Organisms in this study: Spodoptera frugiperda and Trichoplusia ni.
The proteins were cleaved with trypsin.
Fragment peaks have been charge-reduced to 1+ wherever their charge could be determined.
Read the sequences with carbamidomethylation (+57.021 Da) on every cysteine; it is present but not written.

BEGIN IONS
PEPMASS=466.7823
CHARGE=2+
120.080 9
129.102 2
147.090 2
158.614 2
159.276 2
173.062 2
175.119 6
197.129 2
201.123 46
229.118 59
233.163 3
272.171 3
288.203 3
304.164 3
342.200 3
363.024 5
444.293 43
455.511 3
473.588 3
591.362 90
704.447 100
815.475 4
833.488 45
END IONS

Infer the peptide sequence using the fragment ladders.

Given a precursor m/z of 466.7823 and a charge of 2+, the neutral mass equals 931.550 Da.

Reading from the C-terminal end, the y series starts at water plus a proton (19.018):
y1 175.119: +156.101 = R
y2 288.203: +113.084 = L/I
y(n) 444.293: +156.090 = possibly R, or G + V (order not shown)
y(n) 591.362: +147.069 = F
y(n) 704.447: +113.085 = L/I
y(n) 833.488: +129.041 = E
How far from the last y ion to MH+? 99.07 = V

For the b series, read from the N-terminus and start from a proton (1.007):
b2 229.118: +228.111 = possibly D + L/I, or E + V, or M + P (order not shown)
b3 342.200: +113.082 = L/I

Reading, N- to C-terminus: VELF[156.090]LR (unresolved stretches are given as masses). Leu and Ile weigh the same, so both are written L.

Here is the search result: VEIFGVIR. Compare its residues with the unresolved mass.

GV weighs 156.090, for the gap of 156.090.
The whole peptide comes to 931.549 Da, against 931.550 measured.

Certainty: 0.99
Assigned peaks:
175.119,y1 +R
288.203,y2 +I
444.293,y4 +GV
591.362,y5 +F
704.447,y6 +I
833.488,y7 +E
229.118,b2 +VE
342.200,b3 +I
815.475,y7-H2O
201.123,a2
304.164,internal FGV
120.080,Imm-F